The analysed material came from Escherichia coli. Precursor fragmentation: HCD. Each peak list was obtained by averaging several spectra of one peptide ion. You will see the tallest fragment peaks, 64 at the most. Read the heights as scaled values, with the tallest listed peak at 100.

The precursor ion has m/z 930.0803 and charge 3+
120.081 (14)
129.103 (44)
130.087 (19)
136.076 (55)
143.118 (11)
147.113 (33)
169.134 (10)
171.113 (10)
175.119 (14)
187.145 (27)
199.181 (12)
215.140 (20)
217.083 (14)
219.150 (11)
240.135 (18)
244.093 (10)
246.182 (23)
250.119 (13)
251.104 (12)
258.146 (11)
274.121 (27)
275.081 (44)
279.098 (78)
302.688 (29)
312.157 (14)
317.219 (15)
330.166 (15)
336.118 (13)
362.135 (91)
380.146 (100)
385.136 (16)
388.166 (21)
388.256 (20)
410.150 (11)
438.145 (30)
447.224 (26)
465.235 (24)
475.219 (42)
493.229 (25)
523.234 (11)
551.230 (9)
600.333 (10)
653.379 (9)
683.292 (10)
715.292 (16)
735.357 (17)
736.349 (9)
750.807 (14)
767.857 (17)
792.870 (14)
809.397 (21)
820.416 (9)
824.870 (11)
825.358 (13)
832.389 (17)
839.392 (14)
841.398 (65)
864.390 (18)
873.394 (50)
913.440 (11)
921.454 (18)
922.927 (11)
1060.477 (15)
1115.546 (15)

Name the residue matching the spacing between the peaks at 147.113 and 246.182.
Subtraction gives 99.069, which matches the residue mass of valine (V) (99.068).

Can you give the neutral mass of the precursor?
Computed: 2787.219 Da. Method: (m/z − 1.00728) × 3.

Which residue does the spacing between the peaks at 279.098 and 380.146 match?
The residue matching the gap of 101.048 is threonine (T), residue mass 101.048.

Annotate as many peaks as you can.
129.10 (y1-18) | 130.09 (y1-17) | 136.08 (imm Y) | 143.12 (int(AV-28)) | 147.11 (y1) | 171.11 (int(AV)) | 187.15 (int(TI-28)) | 215.14 (int(TI)) | 217.08 (int(DT)) | 240.14 (int(TGV-18)) | 246.18 (y2) | 251.10 (a2) | 258.15 (int(TGV)) | 274.12 (int(IC[Carbamidomethyl])) | 275.08 (int(C[Carbamidomethyl]N)) | 279.10 (b2) | 312.16 (int(DTI-18)) | 317.22 (y3) | 330.17 (int(DTI)) | 362.14 (b3-18) | 380.15 (b3) | 385.14 (int(PN[Deamidated]GD)) | 388.17 (int(IC[Carbamidomethyl]N)) | 388.26 (y4) | 438.15 (int(C[Carbamidomethyl]NY)) | 465.24 (a4) | 475.22 (b4-18) | 493.23 (b4) | 551.23 (int(IC[Carbamidomethyl]NY)) | 600.33 (y6-64) | 792.87 (y16-64(2+)) | 820.42 (y8) | 824.87 (y16(2+)) | 825.36 (y16(2+)+i) | 841.40 (y17-64(2+)) | 864.39 (y17-18(2+)) | 873.39 (y17(2+)) | 1115.55 (y11)

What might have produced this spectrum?
1. YDTIIC[Carbamidomethyl]NYPN[Deamidated]GDM[Oxidation]VGHTGVM[Oxidation]EAAVK (0.99)

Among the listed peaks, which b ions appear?
b2, b3 and b4.

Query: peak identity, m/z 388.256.
m/z 388.256 corresponds to y4, i.e. the last 4 residues (AAVK), charge 1+.

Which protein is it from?
2,3-bisphosphoglycerate-independent phosphoglycerate mutase (gpmI, P37689), residues 392 to 416.

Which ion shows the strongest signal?
The peak at m/z 380.146 comes from b3, that is, the first 3 residues (YDT), charge 1+.